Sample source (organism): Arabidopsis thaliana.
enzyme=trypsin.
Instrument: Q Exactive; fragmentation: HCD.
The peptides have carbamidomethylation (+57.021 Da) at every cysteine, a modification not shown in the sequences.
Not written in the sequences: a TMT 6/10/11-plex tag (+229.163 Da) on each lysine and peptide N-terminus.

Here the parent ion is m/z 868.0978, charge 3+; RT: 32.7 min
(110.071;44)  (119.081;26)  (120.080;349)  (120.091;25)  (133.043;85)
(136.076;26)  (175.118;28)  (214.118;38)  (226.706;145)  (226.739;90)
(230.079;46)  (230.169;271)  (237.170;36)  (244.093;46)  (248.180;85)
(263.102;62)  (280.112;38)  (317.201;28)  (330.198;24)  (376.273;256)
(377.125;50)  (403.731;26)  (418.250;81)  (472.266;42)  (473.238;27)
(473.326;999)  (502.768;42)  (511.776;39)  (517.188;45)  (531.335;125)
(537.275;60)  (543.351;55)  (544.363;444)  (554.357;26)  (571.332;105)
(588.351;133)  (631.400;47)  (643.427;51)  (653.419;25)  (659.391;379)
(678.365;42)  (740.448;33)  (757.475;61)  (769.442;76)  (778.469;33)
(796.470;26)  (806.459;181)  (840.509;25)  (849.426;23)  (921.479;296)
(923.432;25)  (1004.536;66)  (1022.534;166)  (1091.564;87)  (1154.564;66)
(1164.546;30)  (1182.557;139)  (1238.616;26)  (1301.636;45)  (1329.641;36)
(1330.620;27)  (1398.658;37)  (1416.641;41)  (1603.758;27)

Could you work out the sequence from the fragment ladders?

Neutral precursor mass: 2601.272 Da, from m/z 868.0978 at charge 3+.

The y series goes from the C-terminus, and its starting value is water plus a proton (19.018):
y1 376.273: +357.255 = K(+229.16)
y2 473.326: +97.053 = P
y3 544.363: +71.037 = A
y4 643.427: +99.064 = V
y5 757.475: +114.048 = N
Last y -> MH+ (whole peptide): 1844.80 = a gap, left open

The b ladder begins at 1.007 (a proton) and is read from the N-terminus:
b1 317.201: +316.194 = S with the terminal +229.16
b2 418.250: +101.049 = T
b3 531.335: +113.085 = L/I
b4 588.351: +57.016 = G
b5 659.391: +71.040 = A
b6 806.459: +147.068 = F
b7 921.479: +115.020 = D
b8 1022.534: +101.055 = T
b9 1182.557: +160.023 = C(+57.02)
b10 1329.641: +147.084 = F

Across the two ladders, b 1329.641 to the complement of y 757.475: 516.17 = a gap, left open

Together the steps give STLGAFDTCF[516.17]NVAPK, with each open stretch written as its mass. L stands for leucine or isoleucine, which have the same mass.

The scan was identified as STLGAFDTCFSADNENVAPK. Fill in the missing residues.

516.17 Da is SADNE, whose residues add up to 516.182.
Peptide mass: 2601.279 Da (calculated).

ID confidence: 0.99
Fragment ions:
ion	m/z
y1	376.273
y2	473.326
y2++	237.170
y3	544.363
y4	643.427
y5	757.475
b1	317.201
b2	418.250
b3	531.335
b4	588.351
b5	659.391
b6	806.459
b7	921.479
b8	1022.534
b9	1182.557
b10	1329.641
b11	1416.641
y5-NH3	740.448
b8-H2O	1004.536
b9-H2O	1164.546
b11-H2O	1398.658
a5	631.400
a6	778.469
a9	1154.564
precursor++	1301.636
internal NV	214.118
internal DN	230.079
internal NE	244.093
internal FD	263.102
immonium F	120.080
immonium C(cam)	133.043
intact tag	230.169